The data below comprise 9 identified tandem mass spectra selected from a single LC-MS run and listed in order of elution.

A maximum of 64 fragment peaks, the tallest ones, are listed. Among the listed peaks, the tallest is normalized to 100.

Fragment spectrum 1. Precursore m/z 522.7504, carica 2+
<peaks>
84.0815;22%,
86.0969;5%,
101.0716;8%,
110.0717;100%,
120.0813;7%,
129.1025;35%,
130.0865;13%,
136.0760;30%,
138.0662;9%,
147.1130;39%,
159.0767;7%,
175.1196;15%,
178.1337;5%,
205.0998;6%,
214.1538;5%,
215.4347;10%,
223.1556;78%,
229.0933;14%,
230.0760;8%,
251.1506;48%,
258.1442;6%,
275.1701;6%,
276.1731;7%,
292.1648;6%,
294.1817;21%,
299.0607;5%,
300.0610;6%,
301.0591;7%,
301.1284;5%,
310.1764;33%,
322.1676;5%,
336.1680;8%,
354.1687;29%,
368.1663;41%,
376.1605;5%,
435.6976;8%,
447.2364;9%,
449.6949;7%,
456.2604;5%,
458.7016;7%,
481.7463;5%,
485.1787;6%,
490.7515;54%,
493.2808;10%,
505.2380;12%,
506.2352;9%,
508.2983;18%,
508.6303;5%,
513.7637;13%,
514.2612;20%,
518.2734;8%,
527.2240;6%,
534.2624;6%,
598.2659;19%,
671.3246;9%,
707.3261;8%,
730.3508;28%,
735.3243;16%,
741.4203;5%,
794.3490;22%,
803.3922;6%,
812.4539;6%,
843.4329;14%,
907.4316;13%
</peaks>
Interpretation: HIM(+15.99)EAHYK
Estimated probability: 99%
Modified residues: oxidation on M3 | Molecular formula: C46H69N13O13S | Mass error: +0.4 ppm
Fragment annotation:
<peaks>
84.0815;22% immonium K-NH3,
86.0969;5% immonium L/I,
101.0716;8% none,
110.0717;100% immonium H,
120.0813;7% none,
129.1025;35% y1-H2O,
130.0865;13% y1-NH3,
136.0760;30% immonium Y,
138.0662;9% none,
147.1130;39% y1,
159.0767;7% none,
175.1196;15% none,
178.1337;5% none,
205.0998;6% none,
214.1538;5% none,
215.4347;10% none,
223.1556;78% a2,
229.0933;14% none,
230.0760;8% none,
251.1506;48% b2,
258.1442;6% none,
275.1701;6% none,
276.1731;7% none,
292.1648;6% y2-H2O,
294.1817;21% none,
299.0607;5% none,
300.0610;6% none,
301.0591;7% none,
301.1284;5% int(HY),
310.1764;33% y2,
322.1676;5% none,
336.1680;8% none,
354.1687;29% none,
368.1663;41% b6++,
376.1605;5% none,
435.6976;8% none,
447.2364;9% y3,
449.6949;7% b7++,
456.2604;5% none,
458.7016;7% none,
481.7463;5% none,
485.1787;6% int(M(+15.99)EAH),
490.7515;54% prec-CH4SO++,
493.2808;10% none,
505.2380;12% none,
506.2352;9% none,
508.2983;18% none,
508.6303;5% none,
513.7637;13% none,
514.2612;20% none,
518.2734;8% y4,
527.2240;6% b4,
534.2624;6% none,
598.2659;19% b5,
671.3246;9% b6-CH4SO,
707.3261;8% a6,
730.3508;28% y6-CH4SO,
735.3243;16% b6,
741.4203;5% none,
794.3490;22% y6,
803.3922;6% none,
812.4539;6% none,
843.4329;14% y7-CH4SO,
907.4316;13% y7
</peaks>

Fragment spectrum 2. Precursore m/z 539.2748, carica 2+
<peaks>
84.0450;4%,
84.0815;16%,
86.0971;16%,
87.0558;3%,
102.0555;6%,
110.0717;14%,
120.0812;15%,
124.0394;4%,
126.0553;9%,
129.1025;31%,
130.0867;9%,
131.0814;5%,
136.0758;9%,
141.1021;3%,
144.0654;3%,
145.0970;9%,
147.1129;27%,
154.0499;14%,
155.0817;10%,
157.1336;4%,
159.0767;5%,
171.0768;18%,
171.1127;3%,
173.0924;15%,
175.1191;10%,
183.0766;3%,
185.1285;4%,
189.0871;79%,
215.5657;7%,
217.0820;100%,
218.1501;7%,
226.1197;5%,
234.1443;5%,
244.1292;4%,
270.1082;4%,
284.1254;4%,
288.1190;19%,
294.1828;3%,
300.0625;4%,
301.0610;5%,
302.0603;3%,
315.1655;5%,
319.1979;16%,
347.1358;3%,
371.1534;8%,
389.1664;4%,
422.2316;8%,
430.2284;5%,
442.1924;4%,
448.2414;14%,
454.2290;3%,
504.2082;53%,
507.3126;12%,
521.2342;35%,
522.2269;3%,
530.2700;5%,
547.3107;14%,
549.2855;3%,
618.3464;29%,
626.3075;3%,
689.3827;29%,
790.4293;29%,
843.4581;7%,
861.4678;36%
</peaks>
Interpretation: SEATAAVETAK
Estimated probability: 99%
Modified residues: none | Molecular formula: C44H76N12O19 | Mass error: +0.1 ppm
Fragment annotation:
<peaks>
84.0450;4% immonium E-H2O,
84.0815;16% immonium K-NH3,
86.0971;16% none,
87.0558;3% none,
102.0555;6% immonium E,
110.0717;14% none,
120.0812;15% none,
124.0394;4% none,
126.0553;9% none,
129.1025;31% y1-H2O,
130.0867;9% y1-NH3,
131.0814;5% none,
136.0758;9% none,
141.1021;3% none,
144.0654;3% none,
145.0970;9% int(AT-CO),
147.1129;27% y1,
154.0499;14% none,
155.0817;10% int(AT-H2O),
157.1336;4% none,
159.0767;5% none,
171.0768;18% none,
171.1127;3% int(AV),
173.0924;15% int(AT),
175.1191;10% none,
183.0766;3% none,
185.1285;4% none,
189.0871;79% a2,
215.5657;7% none,
217.0820;100% b2,
218.1501;7% y2,
226.1197;5% int(ATA-H2O),
234.1443;5% none,
244.1292;4% int(ATA),
270.1082;4% b3-H2O,
284.1254;4% none,
288.1190;19% b3,
294.1828;3% none,
300.0625;4% none,
301.0610;5% none,
302.0603;3% none,
315.1655;5% int(ATAA),
319.1979;16% y3,
347.1358;3% none,
371.1534;8% b4-H2O,
389.1664;4% b4,
422.2316;8% y9-H2O++,
430.2284;5% y4-H2O,
442.1924;4% b5-H2O,
448.2414;14% y4,
454.2290;3% none,
504.2082;53% none,
507.3126;12% none,
521.2342;35% none,
522.2269;3% none,
530.2700;5% prec-H2O++,
547.3107;14% y5,
549.2855;3% none,
618.3464;29% y6,
626.3075;3% none,
689.3827;29% y7,
790.4293;29% y8,
843.4581;7% y9-H2O,
861.4678;36% y9
</peaks>

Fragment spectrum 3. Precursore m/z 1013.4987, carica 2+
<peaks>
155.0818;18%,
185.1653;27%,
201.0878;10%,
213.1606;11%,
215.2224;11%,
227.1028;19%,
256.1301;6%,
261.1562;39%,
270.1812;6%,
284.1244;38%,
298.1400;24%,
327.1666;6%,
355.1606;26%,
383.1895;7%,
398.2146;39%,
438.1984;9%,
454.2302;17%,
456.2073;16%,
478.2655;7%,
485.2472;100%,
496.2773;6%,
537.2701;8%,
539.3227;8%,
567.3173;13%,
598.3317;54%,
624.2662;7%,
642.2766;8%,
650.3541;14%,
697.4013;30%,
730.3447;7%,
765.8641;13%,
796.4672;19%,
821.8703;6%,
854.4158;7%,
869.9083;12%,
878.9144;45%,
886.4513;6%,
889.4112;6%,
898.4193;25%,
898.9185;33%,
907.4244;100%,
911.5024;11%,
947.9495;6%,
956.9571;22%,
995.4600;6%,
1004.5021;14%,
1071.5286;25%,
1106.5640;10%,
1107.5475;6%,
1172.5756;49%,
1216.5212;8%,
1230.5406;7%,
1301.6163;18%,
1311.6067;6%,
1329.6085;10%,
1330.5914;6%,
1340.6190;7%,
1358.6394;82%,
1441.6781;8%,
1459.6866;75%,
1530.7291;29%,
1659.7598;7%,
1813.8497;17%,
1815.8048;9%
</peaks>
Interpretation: IVGPEATGETC(+57.02)DVVISHGGK
Estimated probability: 99%
Modified residues: carbamidomethylation on C11 | Molecular formula: C85H140N24O31S | Mass error: -0.4 ppm
Fragment annotation:
<peaks>
155.0818;18% int(GP),
185.1653;27% a2,
201.0878;10% int(EA),
213.1606;11% b2,
215.2224;11% none,
227.1028;19% int(PE),
256.1301;6% none,
261.1562;39% y3,
270.1812;6% b3,
284.1244;38% int(GPE),
298.1400;24% int(PEA),
327.1666;6% none,
355.1606;26% int(GPEA),
383.1895;7% none,
398.2146;39% y4,
438.1984;9% none,
454.2302;17% none,
456.2073;16% int(PEATG),
478.2655;7% b5-H2O,
485.2472;100% y5,
496.2773;6% b5,
537.2701;8% none,
539.3227;8% a6,
567.3173;13% b6,
598.3317;54% y6,
624.2662;7% none,
642.2766;8% none,
650.3541;14% b7-H2O,
697.4013;30% y7,
730.3447;7% y14++,
765.8641;13% y15++,
796.4672;19% y8,
821.8703;6% y16-NH3++,
854.4158;7% none,
869.9083;12% y17-H2O++,
878.9144;45% y17++,
886.4513;6% none,
889.4112;6% none,
898.4193;25% y18-H2O++,
898.9185;33% y18-NH3++,
907.4244;100% y18++,
911.5024;11% y9,
947.9495;6% y19-H2O++,
956.9571;22% y19++,
995.4600;6% none,
1004.5021;14% prec-H2O++,
1071.5286;25% y10,
1106.5640;10% none,
1107.5475;6% none,
1172.5756;49% y11,
1216.5212;8% none,
1230.5406;7% b12,
1301.6163;18% y12,
1311.6067;6% none,
1329.6085;10% b13,
1330.5914;6% none,
1340.6190;7% y13-H2O,
1358.6394;82% y13,
1441.6781;8% y14-H2O,
1459.6866;75% y14,
1530.7291;29% y15,
1659.7598;7% y16,
1813.8497;17% y18,
1815.8048;9% none
</peaks>

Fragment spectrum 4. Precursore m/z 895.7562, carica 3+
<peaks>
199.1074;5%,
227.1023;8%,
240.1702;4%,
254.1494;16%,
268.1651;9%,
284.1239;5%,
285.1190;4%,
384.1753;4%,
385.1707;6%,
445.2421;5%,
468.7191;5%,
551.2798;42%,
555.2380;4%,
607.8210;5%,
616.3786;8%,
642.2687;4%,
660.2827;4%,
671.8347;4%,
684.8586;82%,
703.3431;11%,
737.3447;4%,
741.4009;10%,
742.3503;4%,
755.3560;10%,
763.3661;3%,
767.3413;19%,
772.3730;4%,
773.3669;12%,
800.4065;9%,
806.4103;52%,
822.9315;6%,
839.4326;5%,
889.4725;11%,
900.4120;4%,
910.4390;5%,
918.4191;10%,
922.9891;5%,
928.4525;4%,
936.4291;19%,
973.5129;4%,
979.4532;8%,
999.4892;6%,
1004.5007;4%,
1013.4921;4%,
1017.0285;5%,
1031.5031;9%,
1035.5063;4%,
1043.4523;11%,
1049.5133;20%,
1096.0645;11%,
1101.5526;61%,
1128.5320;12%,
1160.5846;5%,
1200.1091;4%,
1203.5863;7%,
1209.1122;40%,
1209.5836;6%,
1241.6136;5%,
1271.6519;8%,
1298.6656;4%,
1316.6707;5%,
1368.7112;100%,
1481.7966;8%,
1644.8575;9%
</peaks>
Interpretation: AYHEQLSVAEITNSVFEPAGM(+15.99)M(+15.99)TK
Estimated probability: 90%
Modified residues: oxidation on M21 and oxidation on M22 | Molecular formula: C116H181N29O40S2 | Mass error: +0.2 ppm
Fragment annotation:
<peaks>
199.1074;5% none,
227.1023;8% none,
240.1702;4% none,
254.1494;16% none,
268.1651;9% none,
284.1239;5% none,
285.1190;4% none,
384.1753;4% y7++,
385.1707;6% none,
445.2421;5% none,
468.7191;5% none,
551.2798;42% none,
555.2380;4% none,
607.8210;5% none,
616.3786;8% none,
642.2687;4% none,
660.2827;4% none,
671.8347;4% b12++,
684.8586;82% none,
703.3431;11% y7-CH4SO,
737.3447;4% none,
741.4009;10% none,
742.3503;4% b6,
755.3560;10% none,
763.3661;3% b14-H2O++,
767.3413;19% y7,
772.3730;4% b14++,
773.3669;12% none,
800.4065;9% none,
806.4103;52% none,
822.9315;6% none,
839.4326;5% none,
889.4725;11% none,
900.4120;4% none,
910.4390;5% b8-H2O,
918.4191;10% none,
922.9891;5% none,
928.4525;4% b8,
936.4291;19% none,
973.5129;4% none,
979.4532;8% y9-CH4SO,
999.4892;6% b9,
1004.5007;4% none,
1013.4921;4% none,
1017.0285;5% none,
1031.5031;9% none,
1035.5063;4% none,
1043.4523;11% y9,
1049.5133;20% none,
1096.0645;11% none,
1101.5526;61% none,
1128.5320;12% b10,
1160.5846;5% none,
1200.1091;4% none,
1203.5863;7% none,
1209.1122;40% none,
1209.5836;6% none,
1241.6136;5% b11,
1271.6519;8% none,
1298.6656;4% none,
1316.6707;5% none,
1368.7112;100% none,
1481.7966;8% none,
1644.8575;9% none
</peaks>

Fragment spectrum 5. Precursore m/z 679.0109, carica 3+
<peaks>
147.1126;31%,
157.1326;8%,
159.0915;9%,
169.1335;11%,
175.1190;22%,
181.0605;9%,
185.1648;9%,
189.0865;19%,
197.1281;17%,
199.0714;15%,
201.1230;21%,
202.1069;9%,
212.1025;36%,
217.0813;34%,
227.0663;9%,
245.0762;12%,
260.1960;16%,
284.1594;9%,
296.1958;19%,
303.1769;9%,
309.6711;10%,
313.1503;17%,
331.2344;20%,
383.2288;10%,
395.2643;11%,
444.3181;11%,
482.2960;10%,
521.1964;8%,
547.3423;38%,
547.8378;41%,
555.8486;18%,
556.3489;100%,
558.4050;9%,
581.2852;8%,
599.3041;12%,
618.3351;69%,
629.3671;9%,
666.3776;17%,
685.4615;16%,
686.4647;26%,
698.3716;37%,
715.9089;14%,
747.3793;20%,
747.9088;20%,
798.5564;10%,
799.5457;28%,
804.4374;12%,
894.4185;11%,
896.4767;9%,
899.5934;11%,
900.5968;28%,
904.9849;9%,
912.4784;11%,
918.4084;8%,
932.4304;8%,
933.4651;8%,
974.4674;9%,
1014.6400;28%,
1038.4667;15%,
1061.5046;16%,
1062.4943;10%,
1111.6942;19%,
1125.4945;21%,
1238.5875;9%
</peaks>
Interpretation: SESPVVVVLSGSM(+15.99)EPAFQR
Estimated probability: 99%
Modified residues: oxidation on M13 | Molecular formula: C88H143N23O30S | Mass error: +0.8 ppm
Fragment annotation:
<peaks>
147.1126;31% none,
157.1326;8% none,
159.0915;9% none,
169.1335;11% none,
175.1190;22% y1,
181.0605;9% none,
185.1648;9% none,
189.0865;19% a2,
197.1281;17% none,
199.0714;15% b2-H2O,
201.1230;21% none,
202.1069;9% none,
212.1025;36% none,
217.0813;34% b2,
227.0663;9% none,
245.0762;12% none,
260.1960;16% none,
284.1594;9% int(SPV),
296.1958;19% int(PVV),
303.1769;9% y2,
309.6711;10% y5++,
313.1503;17% none,
331.2344;20% none,
383.2288;10% int(SPVV),
395.2643;11% int(PVVV),
444.3181;11% none,
482.2960;10% none,
521.1964;8% none,
547.3423;38% none,
547.8378;41% none,
555.8486;18% none,
556.3489;100% none,
558.4050;9% none,
581.2852;8% none,
599.3041;12% b6,
618.3351;69% y5,
629.3671;9% none,
666.3776;17% none,
685.4615;16% none,
686.4647;26% none,
698.3716;37% b7,
715.9089;14% none,
747.3793;20% y6,
747.9088;20% none,
798.5564;10% none,
799.5457;28% none,
804.4374;12% none,
894.4185;11% y7,
896.4767;9% none,
899.5934;11% none,
900.5968;28% none,
904.9849;9% none,
912.4784;11% none,
918.4084;8% none,
932.4304;8% none,
933.4651;8% none,
974.4674;9% y9-CH4SO,
1014.6400;28% none,
1038.4667;15% y9,
1061.5046;16% y10-CH4SO,
1062.4943;10% none,
1111.6942;19% none,
1125.4945;21% y10,
1238.5875;9% y11
</peaks>

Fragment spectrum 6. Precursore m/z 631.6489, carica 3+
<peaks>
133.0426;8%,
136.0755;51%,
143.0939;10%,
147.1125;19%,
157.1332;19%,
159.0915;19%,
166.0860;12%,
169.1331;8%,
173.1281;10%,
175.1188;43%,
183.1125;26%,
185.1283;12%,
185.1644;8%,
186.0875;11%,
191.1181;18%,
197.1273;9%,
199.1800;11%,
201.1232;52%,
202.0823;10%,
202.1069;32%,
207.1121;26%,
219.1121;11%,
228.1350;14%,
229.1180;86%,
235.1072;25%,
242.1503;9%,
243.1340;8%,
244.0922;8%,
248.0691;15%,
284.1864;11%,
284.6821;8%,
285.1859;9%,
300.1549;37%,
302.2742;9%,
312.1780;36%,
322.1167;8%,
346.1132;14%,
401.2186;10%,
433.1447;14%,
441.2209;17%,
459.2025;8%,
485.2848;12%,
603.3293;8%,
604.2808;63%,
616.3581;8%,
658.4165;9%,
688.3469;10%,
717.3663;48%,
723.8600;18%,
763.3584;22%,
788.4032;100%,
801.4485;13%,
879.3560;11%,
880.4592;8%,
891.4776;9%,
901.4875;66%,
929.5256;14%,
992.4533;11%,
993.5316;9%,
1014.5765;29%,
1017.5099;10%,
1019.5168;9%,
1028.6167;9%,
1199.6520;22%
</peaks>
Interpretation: LDAFSC(+57.02)GQLLAIYEHR
Estimated probability: 99%
Modified residues: carbamidomethylation on C6 | Molecular formula: C84H129N23O25S | Mass error: -0.1 ppm
Fragment annotation:
<peaks>
133.0426;8% immonium C(cam),
136.0755;51% immonium Y,
143.0939;10% none,
147.1125;19% none,
157.1332;19% int(LA-CO),
159.0915;19% none,
166.0860;12% none,
169.1331;8% none,
173.1281;10% none,
175.1188;43% y1,
183.1125;26% none,
185.1283;12% int(LA),
185.1644;8% none,
186.0875;11% int(GQ),
191.1181;18% int(AF-CO),
197.1273;9% none,
199.1800;11% none,
201.1232;52% a2,
202.0823;10% none,
202.1069;32% none,
207.1121;26% int(FS-CO),
219.1121;11% int(AF),
228.1350;14% none,
229.1180;86% b2,
235.1072;25% int(FS),
242.1503;9% int(QL),
243.1340;8% none,
244.0922;8% none,
248.0691;15% int(SC(+57.02)),
284.1864;11% none,
284.6821;8% none,
285.1859;9% none,
300.1549;37% b3,
302.2742;9% none,
312.1780;36% y2,
322.1167;8% none,
346.1132;14% none,
401.2186;10% none,
433.1447;14% none,
441.2209;17% y3,
459.2025;8% int(C(+57.02)GQL),
485.2848;12% none,
603.3293;8% none,
604.2808;63% y4,
616.3581;8% none,
658.4165;9% none,
688.3469;10% none,
717.3663;48% y5,
723.8600;18% y12++,
763.3584;22% none,
788.4032;100% y6,
801.4485;13% none,
879.3560;11% none,
880.4592;8% none,
891.4776;9% none,
901.4875;66% y7,
929.5256;14% none,
992.4533;11% b9,
993.5316;9% none,
1014.5765;29% y8,
1017.5099;10% none,
1019.5168;9% none,
1028.6167;9% none,
1199.6520;22% y10
</peaks>

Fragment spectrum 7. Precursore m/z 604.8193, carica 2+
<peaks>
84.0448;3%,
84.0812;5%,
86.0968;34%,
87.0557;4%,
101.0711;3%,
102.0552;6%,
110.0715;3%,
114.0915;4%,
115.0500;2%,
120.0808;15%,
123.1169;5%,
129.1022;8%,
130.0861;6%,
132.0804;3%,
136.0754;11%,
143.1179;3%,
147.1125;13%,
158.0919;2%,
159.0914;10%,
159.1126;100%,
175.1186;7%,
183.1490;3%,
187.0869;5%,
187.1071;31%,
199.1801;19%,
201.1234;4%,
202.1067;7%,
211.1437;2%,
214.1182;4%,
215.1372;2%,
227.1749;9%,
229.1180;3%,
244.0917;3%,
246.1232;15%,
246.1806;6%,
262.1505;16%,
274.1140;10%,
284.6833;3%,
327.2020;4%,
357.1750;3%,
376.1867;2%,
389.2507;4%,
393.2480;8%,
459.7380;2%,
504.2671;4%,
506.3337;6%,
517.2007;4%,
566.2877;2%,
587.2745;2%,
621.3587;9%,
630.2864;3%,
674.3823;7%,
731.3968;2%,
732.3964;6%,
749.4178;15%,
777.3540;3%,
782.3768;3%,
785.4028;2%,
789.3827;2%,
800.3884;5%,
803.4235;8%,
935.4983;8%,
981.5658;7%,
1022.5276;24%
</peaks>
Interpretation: SVSWQDLFVK
Estimated probability: 99%
Modified residues: none | Molecular formula: C57H85N13O16 | Mass error: +0.3 ppm
Fragment annotation:
<peaks>
84.0448;3% immonium Q-NH3,
84.0812;5% immonium K-NH3,
86.0968;34% immonium L/I,
87.0557;4% none,
101.0711;3% immonium Q,
102.0552;6% none,
110.0715;3% none,
114.0915;4% none,
115.0500;2% none,
120.0808;15% immonium F,
123.1169;5% none,
129.1022;8% y1-H2O,
130.0861;6% y1-NH3,
132.0804;3% none,
136.0754;11% none,
143.1179;3% none,
147.1125;13% y1,
158.0919;2% none,
159.0914;10% immonium W,
159.1126;100% a2,
175.1186;7% none,
183.1490;3% none,
187.0869;5% none,
187.1071;31% b2,
199.1801;19% none,
201.1234;4% int(DL-CO),
202.1067;7% none,
211.1437;2% none,
214.1182;4% none,
215.1372;2% none,
227.1749;9% none,
229.1180;3% int(DL),
244.0917;3% int(QD),
246.1232;15% none,
246.1806;6% y2,
262.1505;16% none,
274.1140;10% none,
284.6833;3% none,
327.2020;4% none,
357.1750;3% int(QDL),
376.1867;2% int(DLF),
389.2507;4% none,
393.2480;8% y3,
459.7380;2% y7-NH3++,
504.2671;4% none,
506.3337;6% y4,
517.2007;4% int(SWQD),
566.2877;2% none,
587.2745;2% none,
621.3587;9% y5,
630.2864;3% none,
674.3823;7% none,
731.3968;2% none,
732.3964;6% y6-NH3,
749.4178;15% y6,
777.3540;3% none,
782.3768;3% none,
785.4028;2% none,
789.3827;2% none,
800.3884;5% none,
803.4235;8% none,
935.4983;8% y7,
981.5658;7% none,
1022.5276;24% y8
</peaks>

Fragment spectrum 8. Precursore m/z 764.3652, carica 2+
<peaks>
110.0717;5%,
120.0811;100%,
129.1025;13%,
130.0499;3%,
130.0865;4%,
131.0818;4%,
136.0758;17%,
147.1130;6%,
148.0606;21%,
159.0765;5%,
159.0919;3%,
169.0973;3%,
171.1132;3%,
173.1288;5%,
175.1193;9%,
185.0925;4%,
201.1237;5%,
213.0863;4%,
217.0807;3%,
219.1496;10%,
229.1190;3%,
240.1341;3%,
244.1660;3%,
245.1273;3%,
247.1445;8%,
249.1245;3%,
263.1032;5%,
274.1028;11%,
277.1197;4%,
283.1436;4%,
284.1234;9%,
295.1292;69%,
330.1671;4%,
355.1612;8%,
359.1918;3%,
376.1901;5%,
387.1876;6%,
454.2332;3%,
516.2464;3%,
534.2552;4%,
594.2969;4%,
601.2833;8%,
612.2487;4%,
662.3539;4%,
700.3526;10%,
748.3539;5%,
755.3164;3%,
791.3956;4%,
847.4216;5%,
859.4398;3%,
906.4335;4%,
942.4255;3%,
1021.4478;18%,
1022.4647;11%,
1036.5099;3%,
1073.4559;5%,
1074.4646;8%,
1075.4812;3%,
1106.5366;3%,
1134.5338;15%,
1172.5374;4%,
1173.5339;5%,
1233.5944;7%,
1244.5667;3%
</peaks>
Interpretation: SADLFKEDDIVFE
Estimated probability: 99%
Modified residues: none | Molecular formula: C69H102N14O25 | Mass error: +1.2 ppm
Fragment annotation:
<peaks>
110.0717;5% none,
120.0811;100% immonium F,
129.1025;13% none,
130.0499;3% y1-H2O,
130.0865;4% none,
131.0818;4% a2,
136.0758;17% none,
147.1130;6% none,
148.0606;21% y1,
159.0765;5% b2,
159.0919;3% none,
169.0973;3% none,
171.1132;3% none,
173.1288;5% none,
175.1193;9% none,
185.0925;4% none,
201.1237;5% int(DL-CO),
213.0863;4% none,
217.0807;3% none,
219.1496;10% int(VF-CO),
229.1190;3% int(DL),
240.1341;3% none,
244.1660;3% none,
245.1273;3% none,
247.1445;8% int(VF),
249.1245;3% none,
263.1032;5% none,
274.1028;11% b3,
277.1197;4% y2-H2O,
283.1436;4% none,
284.1234;9% none,
295.1292;69% y2,
330.1671;4% none,
355.1612;8% none,
359.1918;3% a4,
376.1901;5% y3-H2O,
387.1876;6% b4,
454.2332;3% none,
516.2464;3% b5-H2O,
534.2552;4% b5,
594.2969;4% none,
601.2833;8% none,
612.2487;4% none,
662.3539;4% b6,
700.3526;10% none,
748.3539;5% none,
755.3164;3% none,
791.3956;4% b7,
847.4216;5% none,
859.4398;3% none,
906.4335;4% none,
942.4255;3% none,
1021.4478;18% b9,
1022.4647;11% none,
1036.5099;3% none,
1073.4559;5% none,
1074.4646;8% none,
1075.4812;3% none,
1106.5366;3% a10,
1134.5338;15% b10,
1172.5374;4% none,
1173.5339;5% none,
1233.5944;7% b11,
1244.5667;3% none
</peaks>

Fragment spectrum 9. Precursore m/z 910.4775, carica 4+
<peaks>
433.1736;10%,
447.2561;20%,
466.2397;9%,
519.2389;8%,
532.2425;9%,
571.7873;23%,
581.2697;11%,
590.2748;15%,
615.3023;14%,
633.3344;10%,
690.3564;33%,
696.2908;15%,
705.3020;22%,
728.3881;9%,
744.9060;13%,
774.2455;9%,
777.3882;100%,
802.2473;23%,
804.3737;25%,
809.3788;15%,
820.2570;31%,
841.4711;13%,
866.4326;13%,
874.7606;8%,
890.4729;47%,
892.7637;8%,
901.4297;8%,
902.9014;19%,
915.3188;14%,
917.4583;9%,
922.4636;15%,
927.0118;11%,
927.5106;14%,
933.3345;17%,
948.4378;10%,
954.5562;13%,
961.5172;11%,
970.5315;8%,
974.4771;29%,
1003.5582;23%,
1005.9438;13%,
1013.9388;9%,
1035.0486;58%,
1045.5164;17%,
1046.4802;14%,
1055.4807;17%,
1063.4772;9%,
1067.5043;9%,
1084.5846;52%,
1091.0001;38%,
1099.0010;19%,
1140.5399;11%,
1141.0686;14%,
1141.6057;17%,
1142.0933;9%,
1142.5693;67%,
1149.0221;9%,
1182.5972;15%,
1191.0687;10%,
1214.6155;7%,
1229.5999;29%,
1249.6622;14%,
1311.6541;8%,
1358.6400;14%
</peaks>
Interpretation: KEDEILLISQYRPPVASEVIESPAGLVDAGEDAK
Estimated probability: 99%
Modified residues: none | Molecular formula: C160H260N40O56 | Mass error: +2.3 ppm
Fragment annotation:
<peaks>
433.1736;10% none,
447.2561;20% none,
466.2397;9% none,
519.2389;8% y5,
532.2425;9% none,
571.7873;23% y12++,
581.2697;11% none,
590.2748;15% y6,
615.3023;14% b5,
633.3344;10% none,
690.3564;33% none,
696.2908;15% none,
705.3020;22% y7,
728.3881;9% b6,
744.9060;13% b12++,
774.2455;9% none,
777.3882;100% y16-NH3++,
802.2473;23% none,
804.3737;25% y8,
809.3788;15% none,
820.2570;31% none,
841.4711;13% b7,
866.4326;13% none,
874.7606;8% none,
890.4729;47% none,
892.7637;8% none,
901.4297;8% none,
902.9014;19% none,
915.3188;14% none,
917.4583;9% y9,
922.4636;15% none,
927.0118;11% b16++,
927.5106;14% b16++ M+1,
933.3345;17% none,
948.4378;10% none,
954.5562;13% b8,
961.5172;11% b17-H2O++,
970.5315;8% b17++,
974.4771;29% y10,
1003.5582;23% none,
1005.9438;13% none,
1013.9388;9% none,
1035.0486;58% b18++,
1045.5164;17% y11,
1046.4802;14% none,
1055.4807;17% none,
1063.4772;9% none,
1067.5043;9% none,
1084.5846;52% b19++,
1091.0001;38% none,
1099.0010;19% none,
1140.5399;11% none,
1141.0686;14% none,
1141.6057;17% none,
1142.0933;9% none,
1142.5693;67% y12,
1149.0221;9% none,
1182.5972;15% none,
1191.0687;10% none,
1214.6155;7% none,
1229.5999;29% y13,
1249.6622;14% none,
1311.6541;8% none,
1358.6400;14% y14
</peaks>
Likely also present: TTM(+15.99)TVAVDGMDGSHEFLLIDDFSGR, 3+, precursor 910.75. Ions: 466.2397: y4; 581.2697: y5; 696.2908: y6; 809.3788: y7; 922.4636: y8; 1311.6541: y11

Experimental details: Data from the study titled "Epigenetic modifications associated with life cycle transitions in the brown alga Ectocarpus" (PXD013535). The sample comes from Ectocarpus siliculosus. Proteolytic enzyme: trypsin. For these measurements the instrument was Q Exactive HF-X and fragmentation was done by HCD.